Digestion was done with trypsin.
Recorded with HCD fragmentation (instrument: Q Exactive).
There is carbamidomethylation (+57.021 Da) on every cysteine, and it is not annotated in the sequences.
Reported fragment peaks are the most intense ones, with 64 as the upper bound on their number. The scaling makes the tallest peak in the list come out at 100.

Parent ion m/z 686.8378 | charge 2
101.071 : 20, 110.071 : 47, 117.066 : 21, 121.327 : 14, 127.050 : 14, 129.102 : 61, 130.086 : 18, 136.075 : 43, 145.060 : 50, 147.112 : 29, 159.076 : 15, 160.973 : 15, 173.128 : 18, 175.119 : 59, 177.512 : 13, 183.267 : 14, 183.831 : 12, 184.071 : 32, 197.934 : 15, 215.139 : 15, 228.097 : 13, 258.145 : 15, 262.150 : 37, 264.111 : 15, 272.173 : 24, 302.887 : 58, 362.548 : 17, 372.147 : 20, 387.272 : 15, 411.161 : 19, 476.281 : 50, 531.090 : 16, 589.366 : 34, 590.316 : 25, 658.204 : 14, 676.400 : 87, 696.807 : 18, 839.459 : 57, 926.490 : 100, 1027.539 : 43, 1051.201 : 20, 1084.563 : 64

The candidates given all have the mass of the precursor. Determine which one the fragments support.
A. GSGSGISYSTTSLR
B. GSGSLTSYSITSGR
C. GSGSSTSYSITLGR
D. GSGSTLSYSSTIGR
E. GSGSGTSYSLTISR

Candidate E, GSGSGTSYSLTISR.

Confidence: 99%
Fragment ions: 926.490 y8, 676.400 y6, 1084.563 y10, 175.119 y1, 839.459 y7, 145.060 b2, 476.281 y4, 136.075 immonium Y, 1027.539 y9, 262.150 y2, 589.366 y5, 184.071 b3-H2O, 117.066 a2, 159.076 GT internal, 215.139 LT internal, 127.050 b2-H2O